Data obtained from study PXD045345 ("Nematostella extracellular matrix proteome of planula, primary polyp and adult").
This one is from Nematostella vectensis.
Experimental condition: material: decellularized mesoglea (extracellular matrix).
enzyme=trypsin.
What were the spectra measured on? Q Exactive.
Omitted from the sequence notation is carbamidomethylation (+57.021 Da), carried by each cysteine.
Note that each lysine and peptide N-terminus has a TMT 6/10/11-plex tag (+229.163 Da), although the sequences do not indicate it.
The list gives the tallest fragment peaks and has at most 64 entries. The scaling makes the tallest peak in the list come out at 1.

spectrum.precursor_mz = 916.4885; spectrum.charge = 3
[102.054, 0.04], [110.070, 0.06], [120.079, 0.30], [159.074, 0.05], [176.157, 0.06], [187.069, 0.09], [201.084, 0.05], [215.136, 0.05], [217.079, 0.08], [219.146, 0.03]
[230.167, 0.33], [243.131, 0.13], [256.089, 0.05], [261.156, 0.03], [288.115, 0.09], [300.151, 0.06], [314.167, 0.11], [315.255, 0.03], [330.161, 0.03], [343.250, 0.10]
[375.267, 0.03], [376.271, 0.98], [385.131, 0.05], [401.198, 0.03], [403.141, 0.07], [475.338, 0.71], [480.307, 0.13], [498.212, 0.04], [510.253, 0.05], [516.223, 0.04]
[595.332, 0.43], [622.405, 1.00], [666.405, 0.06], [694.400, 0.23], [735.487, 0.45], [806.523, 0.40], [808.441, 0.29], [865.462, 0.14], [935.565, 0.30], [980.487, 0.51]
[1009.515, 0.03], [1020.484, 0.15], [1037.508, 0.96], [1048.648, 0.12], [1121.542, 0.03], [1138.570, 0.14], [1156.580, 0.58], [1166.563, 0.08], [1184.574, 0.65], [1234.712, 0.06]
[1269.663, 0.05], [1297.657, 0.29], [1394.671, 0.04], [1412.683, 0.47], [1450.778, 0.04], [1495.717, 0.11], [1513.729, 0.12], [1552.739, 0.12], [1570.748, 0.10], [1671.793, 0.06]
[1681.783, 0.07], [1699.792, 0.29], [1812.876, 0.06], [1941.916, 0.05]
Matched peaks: {"376.271": "y1", "475.338": "y2", "622.405": "y3", "735.487": "y4", "806.523": "y5", "935.565": "y6", "1048.648": "y7", "1234.712": "y9", "1450.778": "y11", "343.250": "b1", "480.307": "b2", "595.332": "b3", "694.400": "b4", "808.441": "b5", "865.462": "b6", "980.487": "b7", "1037.508": "b8", "1184.574": "b9", "1297.657": "b10", "1412.683": "b11", "1513.729": "b12", "1570.748": "b13", "1699.792": "b14", "1812.876": "b15", "1941.916": "b16", "1020.484": "b8-NH3", "510.253": "b8-H2O(2+)", "1166.563": "b9-H2O", "1394.671": "b11-H2O", "1495.717": "b12-H2O", "1552.739": "b13-H2O", "1681.783": "b14-H2O", "315.255": "a1", "666.405": "a4", "1009.515": "a8", "1156.580": "a9", "1269.663": "a10", "1671.793": "a14", "159.074": "int TG", "187.069": "int GE", "201.084": "int EA", "215.136": "int EL-CO", "217.079": "int DT", "243.131": "int EL", "261.156": "int FL", "288.115": "int TGE", "300.151": "int GEL", "314.167": "int LEA", "330.161": "int LDT", "401.198": "int TGEL", "403.141": "int DTGE", "102.054": "Imm-E", "110.070": "Imm-H", "120.079": "Imm-F", "230.167": "whole tag"}
Potential peptides:
1. LHDVNGDGFLDTGELEALFVK, probability 99%
Mods: only the fixed ones
Monoisotopic mass: 2746.4583 Da
Explained intensity: 96%
Source protein: EF-hand domain-containing protein (NEMVEDRAFT_v1g98857, A7RZI2)
Location: 239-259
Protein's organism: Nematostella vectensis